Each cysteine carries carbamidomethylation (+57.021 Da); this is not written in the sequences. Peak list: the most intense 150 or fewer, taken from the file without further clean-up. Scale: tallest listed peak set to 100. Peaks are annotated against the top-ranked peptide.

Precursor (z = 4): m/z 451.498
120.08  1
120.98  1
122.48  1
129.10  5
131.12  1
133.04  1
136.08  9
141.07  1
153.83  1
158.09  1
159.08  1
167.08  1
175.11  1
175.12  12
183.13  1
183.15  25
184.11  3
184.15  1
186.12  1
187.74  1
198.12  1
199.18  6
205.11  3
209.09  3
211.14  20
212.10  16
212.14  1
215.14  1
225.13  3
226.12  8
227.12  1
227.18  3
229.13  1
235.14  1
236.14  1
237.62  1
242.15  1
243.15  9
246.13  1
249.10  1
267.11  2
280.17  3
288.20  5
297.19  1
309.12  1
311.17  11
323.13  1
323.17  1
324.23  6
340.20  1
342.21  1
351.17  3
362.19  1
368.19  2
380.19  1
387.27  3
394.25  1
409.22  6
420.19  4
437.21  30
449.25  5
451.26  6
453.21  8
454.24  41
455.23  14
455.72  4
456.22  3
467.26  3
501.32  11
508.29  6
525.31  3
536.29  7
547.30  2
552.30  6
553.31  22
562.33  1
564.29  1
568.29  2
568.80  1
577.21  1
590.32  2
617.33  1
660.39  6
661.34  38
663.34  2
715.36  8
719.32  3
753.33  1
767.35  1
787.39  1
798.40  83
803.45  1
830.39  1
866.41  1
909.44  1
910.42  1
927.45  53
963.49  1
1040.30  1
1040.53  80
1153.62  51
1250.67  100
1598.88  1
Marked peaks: 175.12 (y1 +R); 288.20 (y2 +I); 387.27 (y3 +V); 501.32 (y4 +N); 661.34 (y5 +C); 798.40 (y6 +H); 927.45 (y7 +E); 1040.53 (y8 +L); 1153.62 (y9 +L); 1250.67 (y10 +P); 243.15 (b2 +NK); 340.20 (b3 +P); 454.24 (b4 +N); 553.31 (b5 +V); 158.09 (y1-NH3); 909.44 (y7-H2O); 910.42 (y7-NH3); 568.80 (y9-NH3^2); 617.33 (y10-NH3^2); 226.12 (b2-NH3); 323.17 (b3-NH3); 437.21 (b4-NH3); 536.29 (b5-NH3); 525.31 (a5); 183.15 (int PL-CO); 184.11 (int PN-CO); 199.18 (int LL-CO); 211.14 (int PL); 212.10 (int PN); 227.18 (int LL); 249.10 (int EH-H2O); 267.11 (int EH); 311.17 (int PNV); 324.23 (int PLL); 362.19 (int LEH-H2O); 380.19 (int LEH); 133.04 (C(cam) immonium); 184.15 (int PL-CO iso1); 227.12 (b2-NH3 iso1)
Leading candidate: NKPNVPLLEHCNVIR (confidence 99%)
Share of listed intensity explained: 80%
Bonds covered: 13 of 14
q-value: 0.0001
Neutral mass: 1801.963 Da

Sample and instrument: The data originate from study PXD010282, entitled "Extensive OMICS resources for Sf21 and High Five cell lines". Species listed for the study: Spodoptera frugiperda and Trichoplusia ni. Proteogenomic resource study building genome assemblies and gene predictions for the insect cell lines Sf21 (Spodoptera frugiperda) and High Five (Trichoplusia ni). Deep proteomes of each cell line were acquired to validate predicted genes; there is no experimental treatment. Conditions of this sample: strain: High Five; material: cells; extract: tryptic peptides, high pH reversed-phase prefractionated; method: MaxQuant Andromeda peak list, HCD FTMS. Digestion was done with trypsin. These are deconvoluted peaks, so an ion of higher charge, the precursor included, can appear at its 1+ m/z.